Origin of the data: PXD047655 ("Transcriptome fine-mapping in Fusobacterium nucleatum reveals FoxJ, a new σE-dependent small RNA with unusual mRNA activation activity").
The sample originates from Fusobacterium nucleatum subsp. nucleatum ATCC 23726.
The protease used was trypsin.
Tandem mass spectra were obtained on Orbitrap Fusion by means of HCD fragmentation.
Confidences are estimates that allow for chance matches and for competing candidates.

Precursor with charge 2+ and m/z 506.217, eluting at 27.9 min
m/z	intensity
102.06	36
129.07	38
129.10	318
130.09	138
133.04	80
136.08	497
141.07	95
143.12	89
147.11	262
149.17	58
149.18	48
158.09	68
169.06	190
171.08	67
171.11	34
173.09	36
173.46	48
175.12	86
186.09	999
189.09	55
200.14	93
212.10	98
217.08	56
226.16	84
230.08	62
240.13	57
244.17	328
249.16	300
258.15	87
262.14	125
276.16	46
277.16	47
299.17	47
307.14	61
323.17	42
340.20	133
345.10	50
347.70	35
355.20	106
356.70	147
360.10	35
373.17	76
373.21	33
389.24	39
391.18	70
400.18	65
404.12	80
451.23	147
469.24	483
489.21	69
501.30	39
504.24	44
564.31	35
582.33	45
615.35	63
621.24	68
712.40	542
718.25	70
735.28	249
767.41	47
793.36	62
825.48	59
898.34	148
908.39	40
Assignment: LYNDDEDK
How sure: 0.99
Formula: C42H62N10O19
Calculated monoisotopic mass: 1010.4193 Da
Bonds covered: 6 of 7
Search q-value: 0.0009
Protein match: Valine--tRNA ligase (valS, Q8RHK3)
Position in protein: 662-669
Observed mass: 1010.419 Da
Interpreted peaks:
mz,ion
136.08,imm. Y
129.10,y1-H2O
249.16,a2
147.11,y1
735.28,y6
898.34,y7
130.09,y1-NH3
262.14,y2
373.17,y3-H2O
391.18,y3
718.25,y6-NH3
621.24,y5
345.10,internal NDD
277.16,b2
102.06,imm. E
360.10,internal DDE
Apparently also in the isolation window: ANLPNKEPK [z=2] - b2 186.09, y2 244.17, b3 299.17, y3 373.21, y4 501.30, y5 615.35, y6 712.40, b7 767.41, y7 825.48